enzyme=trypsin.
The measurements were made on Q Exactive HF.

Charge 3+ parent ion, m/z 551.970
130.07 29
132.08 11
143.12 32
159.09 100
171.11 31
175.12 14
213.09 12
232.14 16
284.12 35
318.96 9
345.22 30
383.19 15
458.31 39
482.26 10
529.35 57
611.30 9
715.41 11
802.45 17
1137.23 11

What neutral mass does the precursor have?
First m/z − 1.00728, then × 3: 1652.888 Da.

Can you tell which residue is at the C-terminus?
Arginine, R.

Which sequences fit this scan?
VAPDAVVEASWALLGR
ID confidence: 0.99

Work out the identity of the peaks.
- a2, 143.12
- immonium W, 159.09
- b2, 171.11
- y1, 175.12
- int PD, 213.09
- y2, 232.14
- int APD, 284.12
- y3, 345.22
- b4, 383.19
- y4, 458.31
- int PDAVV, 482.26
- y5, 529.35
- int PDAVVE, 611.30
- y6, 715.41
- y7, 802.45

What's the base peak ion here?
The peak at m/z 159.09 is the ion immonium W, which here means the immonium ion of tryptophan.